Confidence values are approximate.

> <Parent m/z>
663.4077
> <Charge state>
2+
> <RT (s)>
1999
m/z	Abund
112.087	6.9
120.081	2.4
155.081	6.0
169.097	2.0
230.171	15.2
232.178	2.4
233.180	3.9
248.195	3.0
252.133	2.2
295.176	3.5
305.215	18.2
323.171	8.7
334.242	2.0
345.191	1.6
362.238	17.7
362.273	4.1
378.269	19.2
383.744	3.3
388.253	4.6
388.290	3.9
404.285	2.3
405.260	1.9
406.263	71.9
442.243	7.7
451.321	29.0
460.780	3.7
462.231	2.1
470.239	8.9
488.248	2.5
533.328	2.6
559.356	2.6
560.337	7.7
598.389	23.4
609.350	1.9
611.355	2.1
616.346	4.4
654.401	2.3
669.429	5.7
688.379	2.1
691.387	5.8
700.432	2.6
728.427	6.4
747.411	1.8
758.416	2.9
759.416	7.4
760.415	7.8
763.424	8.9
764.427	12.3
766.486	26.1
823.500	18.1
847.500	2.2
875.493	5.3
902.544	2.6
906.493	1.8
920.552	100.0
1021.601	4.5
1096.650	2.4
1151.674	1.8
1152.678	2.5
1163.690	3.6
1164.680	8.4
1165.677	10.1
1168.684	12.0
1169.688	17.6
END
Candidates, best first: {"[+304.2071]-TPGPAFK[+304.2071]": "99%"}
PTMs: a TMTpro tag on the N-terminus and a TMTpro tag on K7
Molecular formula: C50[13C]14H102N10[15N]4O15
Theoretical neutral mass: 1324.8000 Da
Precursor mass error: +0.6 ppm
Share of listed intensity explained: 64%
Cleavages seen: 6 of 6
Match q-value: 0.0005
Organism: Homo sapiens
Neutral mass: 1324.801 Da
What each peak is:
120.081: imm. F
155.081: internal PG
169.097: internal PA
252.133: internal PGP
305.215: cleaved tag
323.171: internal PGPA
378.269: a1+
383.744: y4++
406.263: b1+
451.321: y1+
460.780: y6++
470.239: internal PGPAF
560.337: b3+
598.389: y2+
654.401: prec-H2O++
669.429: y3+
700.432: a5+
728.427: b5+
766.486: y4+
823.500: y5+
847.500: a6+
875.493: b6+
920.552: y6+

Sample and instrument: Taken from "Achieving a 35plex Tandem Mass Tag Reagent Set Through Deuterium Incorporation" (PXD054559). The sample was prepared from Homo sapiens. The sample: material: cells. The peptides come from proteins digested with trypsin. Fragmentation mode: HCD.